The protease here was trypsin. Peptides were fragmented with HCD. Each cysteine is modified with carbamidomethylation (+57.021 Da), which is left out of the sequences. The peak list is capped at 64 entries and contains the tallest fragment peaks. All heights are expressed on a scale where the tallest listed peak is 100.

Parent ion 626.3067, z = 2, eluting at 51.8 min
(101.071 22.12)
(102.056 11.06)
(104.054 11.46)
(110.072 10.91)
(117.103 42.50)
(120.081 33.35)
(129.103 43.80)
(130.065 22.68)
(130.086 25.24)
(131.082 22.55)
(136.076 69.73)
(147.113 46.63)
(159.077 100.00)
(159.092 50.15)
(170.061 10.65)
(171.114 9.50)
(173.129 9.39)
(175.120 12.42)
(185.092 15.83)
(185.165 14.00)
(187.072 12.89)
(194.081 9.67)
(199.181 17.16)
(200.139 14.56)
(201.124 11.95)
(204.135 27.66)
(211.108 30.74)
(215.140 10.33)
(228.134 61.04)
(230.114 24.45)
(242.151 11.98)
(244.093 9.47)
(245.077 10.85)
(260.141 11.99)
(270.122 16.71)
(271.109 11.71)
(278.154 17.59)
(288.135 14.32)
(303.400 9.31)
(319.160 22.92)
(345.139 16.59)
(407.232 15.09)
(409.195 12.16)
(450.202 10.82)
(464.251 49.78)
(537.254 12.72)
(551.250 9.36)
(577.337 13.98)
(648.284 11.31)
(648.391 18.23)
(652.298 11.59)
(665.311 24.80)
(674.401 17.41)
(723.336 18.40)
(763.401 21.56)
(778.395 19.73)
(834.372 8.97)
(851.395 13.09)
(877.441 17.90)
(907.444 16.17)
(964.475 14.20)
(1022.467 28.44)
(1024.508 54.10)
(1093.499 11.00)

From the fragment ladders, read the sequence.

With m/z 626.3067 and charge 2+, the precursor has a neutral mass of 1250.599 Da.

For the y series, read from the C-terminus and start from water plus a proton (19.018):
y1 147.113: +128.095 = K
y2 204.135: +57.022 = G
y3 319.160: +115.025 = tentatively D
y4 450.202: +131.042 = M
y5 551.250: +101.048 = T
y6 652.298: +101.048 = T
y7 723.336: +71.038 = A
y8 851.395: +128.059 = Q
y9 964.475: +113.080 = L/I
Final y -> MH+: 287.13 = tentatively M + R, or T + W, order unknown

Putting the steps together: [287.13]LQATTM[115.025]GK. This is not a full sequence. L is written for L/I.

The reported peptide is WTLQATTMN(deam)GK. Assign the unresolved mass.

287.13 Da is WT, whose residues add up to 287.127.
115.025 Da is N(deam), whose residues add up to 115.027.
The whole peptide comes to 1250.597 Da, against 1250.599 measured.

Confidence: high
What each peak is: 101.07 [Imm-Q] | 104.05 [Imm-M] | 129.10 [y1-18] | 130.09 [y1-17] | 147.11 [y1] | 159.09 [Imm-W] | 204.14 [y2] | 260.14 [a2] | 270.12 [b2-18] | 288.14 [b2] | 319.16 [y3] | 450.20 [y4] | 551.25 [y5] | 652.30 [y6] | 723.34 [y7] | 834.37 [y8-17] | 851.40 [y8] | 964.48 [y9]